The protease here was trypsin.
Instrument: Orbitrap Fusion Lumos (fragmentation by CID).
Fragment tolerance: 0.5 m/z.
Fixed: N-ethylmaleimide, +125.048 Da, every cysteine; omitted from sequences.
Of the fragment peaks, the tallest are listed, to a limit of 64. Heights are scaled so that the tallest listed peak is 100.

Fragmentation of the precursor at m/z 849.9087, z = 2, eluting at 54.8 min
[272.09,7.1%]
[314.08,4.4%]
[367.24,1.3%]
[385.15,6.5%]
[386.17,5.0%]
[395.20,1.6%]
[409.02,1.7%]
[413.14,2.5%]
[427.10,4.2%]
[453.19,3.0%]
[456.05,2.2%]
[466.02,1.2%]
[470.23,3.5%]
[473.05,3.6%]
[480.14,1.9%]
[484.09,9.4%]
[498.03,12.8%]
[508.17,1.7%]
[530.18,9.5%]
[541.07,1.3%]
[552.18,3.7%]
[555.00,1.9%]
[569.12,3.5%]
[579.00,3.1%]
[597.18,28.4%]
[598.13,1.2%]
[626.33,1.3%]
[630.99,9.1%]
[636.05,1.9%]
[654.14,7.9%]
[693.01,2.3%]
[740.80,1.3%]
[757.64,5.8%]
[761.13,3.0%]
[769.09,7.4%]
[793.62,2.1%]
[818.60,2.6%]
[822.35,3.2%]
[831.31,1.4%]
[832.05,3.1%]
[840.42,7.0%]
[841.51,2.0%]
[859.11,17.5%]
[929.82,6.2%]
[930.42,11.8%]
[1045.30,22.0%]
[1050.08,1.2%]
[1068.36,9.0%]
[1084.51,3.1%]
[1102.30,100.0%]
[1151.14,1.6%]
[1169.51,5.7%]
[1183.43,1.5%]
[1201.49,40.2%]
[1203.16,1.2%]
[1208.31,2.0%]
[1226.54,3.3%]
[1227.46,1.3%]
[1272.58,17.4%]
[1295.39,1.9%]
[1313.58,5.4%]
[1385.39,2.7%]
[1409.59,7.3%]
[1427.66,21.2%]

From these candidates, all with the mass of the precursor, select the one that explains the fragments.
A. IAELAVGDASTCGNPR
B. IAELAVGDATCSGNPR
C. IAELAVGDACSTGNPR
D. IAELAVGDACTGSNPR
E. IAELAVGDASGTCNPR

Choose D, IAELAVGDACTGSNPR. Matched fragment ions of the b and y series: 23 for A, 25 for B, 25 for C, 29 for D and 23 for E.

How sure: very strong
What each peak is: 272.09 y2; 314.08 b3; 427.10 b4; 456.05 y4-NH3; 470.23 a5; 473.05 y4; 498.03 b5; 530.18 y5; 597.18 b6; 598.13 b6 isotope; 630.99 y6; 654.14 b7; 822.35 b9-H2O; 840.42 b9; 841.51 b9 isotope; 859.11 y7; 930.42 y8; 1045.30 y9; 1068.36 b10; 1084.51 y10-H2O; 1102.30 y10; 1169.51 b11; 1201.49 y11; 1226.54 b12; 1227.46 b12 isotope; 1272.58 y12; 1313.58 b13; 1385.39 y13; 1409.59 b14-H2O; 1427.66 b14